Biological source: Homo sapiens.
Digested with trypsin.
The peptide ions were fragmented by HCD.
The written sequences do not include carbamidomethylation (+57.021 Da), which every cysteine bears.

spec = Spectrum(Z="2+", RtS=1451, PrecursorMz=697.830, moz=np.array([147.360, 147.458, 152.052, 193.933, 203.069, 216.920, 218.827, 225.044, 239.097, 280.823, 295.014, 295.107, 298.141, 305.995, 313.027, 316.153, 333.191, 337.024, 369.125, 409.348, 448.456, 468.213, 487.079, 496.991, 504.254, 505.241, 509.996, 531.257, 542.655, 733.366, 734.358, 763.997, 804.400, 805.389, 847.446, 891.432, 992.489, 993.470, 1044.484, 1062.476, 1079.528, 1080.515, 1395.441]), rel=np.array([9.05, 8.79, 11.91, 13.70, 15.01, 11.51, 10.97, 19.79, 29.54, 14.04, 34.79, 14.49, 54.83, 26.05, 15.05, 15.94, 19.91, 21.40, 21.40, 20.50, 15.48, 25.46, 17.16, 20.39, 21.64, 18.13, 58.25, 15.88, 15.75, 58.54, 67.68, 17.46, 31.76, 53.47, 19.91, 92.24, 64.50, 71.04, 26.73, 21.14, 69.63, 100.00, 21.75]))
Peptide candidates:
#1 DSLSTSATQGNGTR: 90%
Modifications: none | Explained intensity: 39% | Bonds covered: 8 of 13 | Organism: Homo sapiens
Ions assigned:
* 203.069 = b2
* 298.141 = b3-H2O
* 316.153 = b3
* 333.191 = y3
* 504.254 = y5
* 531.257 = y11-H2O++
* 733.366 = y7
* 804.400 = y8
* 891.432 = y9
* 992.489 = y10
* 1044.484 = b11-H2O
* 1062.476 = b11
* 1079.528 = y11